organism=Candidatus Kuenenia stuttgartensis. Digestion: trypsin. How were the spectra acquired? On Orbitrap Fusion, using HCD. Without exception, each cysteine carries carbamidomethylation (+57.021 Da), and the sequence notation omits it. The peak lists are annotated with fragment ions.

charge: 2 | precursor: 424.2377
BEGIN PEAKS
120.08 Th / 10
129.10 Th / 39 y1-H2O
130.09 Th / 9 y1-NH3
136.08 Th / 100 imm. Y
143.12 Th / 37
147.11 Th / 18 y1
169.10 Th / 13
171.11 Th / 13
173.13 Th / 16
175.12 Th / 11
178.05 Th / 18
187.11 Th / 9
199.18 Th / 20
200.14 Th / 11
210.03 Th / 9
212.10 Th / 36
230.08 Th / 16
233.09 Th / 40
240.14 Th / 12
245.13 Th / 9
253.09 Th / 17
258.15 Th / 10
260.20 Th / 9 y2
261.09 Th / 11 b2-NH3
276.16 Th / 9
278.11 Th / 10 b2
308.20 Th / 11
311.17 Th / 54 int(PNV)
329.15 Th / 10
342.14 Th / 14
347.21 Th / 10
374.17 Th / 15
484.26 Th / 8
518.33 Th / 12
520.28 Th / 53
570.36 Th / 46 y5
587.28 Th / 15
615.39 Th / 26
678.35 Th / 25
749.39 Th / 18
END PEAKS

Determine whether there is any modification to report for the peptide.
No reportable modification.

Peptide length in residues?
Length: 7 residues.

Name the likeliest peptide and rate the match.
YNPNVIK
Posterior probability: 85%
Next best: none of these, probability 15%

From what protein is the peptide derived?
Threonine synthase (thrC, Q1PUL7, Kuenenia stuttgartiensis), residues 179 to 185.

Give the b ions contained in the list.
b2.